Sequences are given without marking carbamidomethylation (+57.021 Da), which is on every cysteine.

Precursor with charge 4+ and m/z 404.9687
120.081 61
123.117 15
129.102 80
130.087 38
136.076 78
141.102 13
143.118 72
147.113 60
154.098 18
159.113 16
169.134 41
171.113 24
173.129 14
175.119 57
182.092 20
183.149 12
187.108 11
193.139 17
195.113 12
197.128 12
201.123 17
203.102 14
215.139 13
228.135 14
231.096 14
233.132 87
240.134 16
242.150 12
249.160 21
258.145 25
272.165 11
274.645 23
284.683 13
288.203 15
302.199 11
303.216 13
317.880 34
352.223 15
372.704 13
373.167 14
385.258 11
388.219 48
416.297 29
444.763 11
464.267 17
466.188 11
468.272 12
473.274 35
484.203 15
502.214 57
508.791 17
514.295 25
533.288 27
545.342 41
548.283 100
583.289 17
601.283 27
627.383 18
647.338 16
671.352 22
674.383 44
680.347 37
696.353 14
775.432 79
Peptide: KEDEVAGLTEEIRK (0.99)
Modifications: none
Chemical formula: C68H117N19O26
Error: +2.5 ppm
Ions assigned:
* 129.10 = y1-H2O+
* 130.09 = y1-NH3+
* 147.11 = y1+
* 228.14 = VAG internal
* 240.13 = b2-H2O+
* 242.15 = AGL internal
* 258.15 = b2+
* 303.22 = y2+
* 388.22 = y6++
* 416.30 = y3+
* 444.76 = y7++
* 464.27 = y8-H2O++
* 473.27 = y8++
* 484.20 = b4-H2O+
* 502.21 = b4+
* 508.79 = y9++
* 545.34 = y4+
* 601.28 = b5+
* 671.35 = y12-H2O++
* 674.38 = y5+
* 775.43 = y6+

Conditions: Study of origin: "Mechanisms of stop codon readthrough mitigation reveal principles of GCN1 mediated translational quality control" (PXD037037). The study covers Caenorhabditis elegans and Homo sapiens. The peptides result from digestion with trypsin. Spectra from Q Exactive HF, fragmentation method HCD.